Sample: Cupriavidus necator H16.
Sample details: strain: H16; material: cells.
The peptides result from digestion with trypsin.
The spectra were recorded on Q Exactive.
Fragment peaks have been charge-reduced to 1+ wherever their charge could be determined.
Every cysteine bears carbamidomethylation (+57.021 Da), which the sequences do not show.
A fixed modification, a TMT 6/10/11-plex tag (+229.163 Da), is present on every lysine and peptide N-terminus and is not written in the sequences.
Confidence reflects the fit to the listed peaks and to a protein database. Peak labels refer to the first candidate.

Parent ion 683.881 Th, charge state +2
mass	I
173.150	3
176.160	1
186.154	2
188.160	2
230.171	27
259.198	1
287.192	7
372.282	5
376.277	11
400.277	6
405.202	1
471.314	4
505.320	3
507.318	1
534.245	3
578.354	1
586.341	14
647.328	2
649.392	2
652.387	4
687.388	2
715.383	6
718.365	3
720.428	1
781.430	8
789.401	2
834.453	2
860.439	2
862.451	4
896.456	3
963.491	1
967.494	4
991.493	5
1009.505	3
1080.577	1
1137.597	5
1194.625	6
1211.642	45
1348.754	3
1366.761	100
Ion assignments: y1 +K at 376.277; y2 +E at 505.320; y3 +F at 652.387; y4 +E at 781.430; y5 +D at 896.456; y6 +A at 967.494; y7 +L at 1080.577; b1 +G at 287.192; b2 +L at 400.277; b3 +A at 471.314; b4 +D at 586.341; b5 +E at 715.383; b6 +F at 862.451; b7 +E at 991.493; a1 at 259.198; a2 at 372.282; a5 at 687.388; a6 at 834.453; precursor at 1366.761; whole tag at 230.171
ID: GLADEFEK
Assignment confidence: 0.90
PTMs: only the fixed ones; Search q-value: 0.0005; Residues the ladder does not order: none